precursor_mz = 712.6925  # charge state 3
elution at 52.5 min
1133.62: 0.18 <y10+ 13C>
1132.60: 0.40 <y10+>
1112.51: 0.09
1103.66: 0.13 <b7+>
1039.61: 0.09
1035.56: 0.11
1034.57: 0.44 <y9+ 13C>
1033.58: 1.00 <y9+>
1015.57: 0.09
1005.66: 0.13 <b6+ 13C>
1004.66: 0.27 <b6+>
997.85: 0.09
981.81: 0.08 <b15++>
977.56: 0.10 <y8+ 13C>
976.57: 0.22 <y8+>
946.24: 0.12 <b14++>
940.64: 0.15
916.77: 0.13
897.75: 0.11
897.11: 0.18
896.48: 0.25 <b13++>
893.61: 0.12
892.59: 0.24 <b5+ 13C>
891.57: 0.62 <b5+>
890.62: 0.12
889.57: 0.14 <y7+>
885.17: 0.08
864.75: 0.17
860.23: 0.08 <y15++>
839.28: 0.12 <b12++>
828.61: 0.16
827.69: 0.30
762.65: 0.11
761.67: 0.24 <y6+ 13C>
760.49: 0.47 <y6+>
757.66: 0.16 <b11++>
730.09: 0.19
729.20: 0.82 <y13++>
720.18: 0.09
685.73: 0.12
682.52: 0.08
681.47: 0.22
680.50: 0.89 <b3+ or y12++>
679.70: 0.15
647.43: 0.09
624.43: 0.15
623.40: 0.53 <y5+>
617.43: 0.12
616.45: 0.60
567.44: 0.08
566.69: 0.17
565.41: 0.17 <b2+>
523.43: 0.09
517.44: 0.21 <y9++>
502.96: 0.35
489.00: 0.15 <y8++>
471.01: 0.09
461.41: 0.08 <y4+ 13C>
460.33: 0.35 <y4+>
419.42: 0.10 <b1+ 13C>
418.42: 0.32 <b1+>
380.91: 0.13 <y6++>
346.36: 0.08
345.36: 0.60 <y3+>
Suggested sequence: [iTRAQ8plex]-IM[Oxidation]DPNIVGSEHYDVAR
How sure: 0.99
Could also be: none
Modified residues: an iTRAQ 8-plex tag on the N-terminus and oxidation on M2
Molecular formula: C85[13C]7H146N25[15N]O30S
Calculated monoisotopic mass: 2135.0624 Da
Bonds covered: 14 of 15
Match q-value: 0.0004

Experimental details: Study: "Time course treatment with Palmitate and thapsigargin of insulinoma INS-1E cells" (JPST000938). Derived from Rattus rattus. Experimental condition: material: INS-1E insulinoma cells; strain: INS-1E. Proteins were subjected to digestion with trypsin. Measured on LTQ Orbitrap Velos (CID). Fragment tolerance: 0.5 m/z.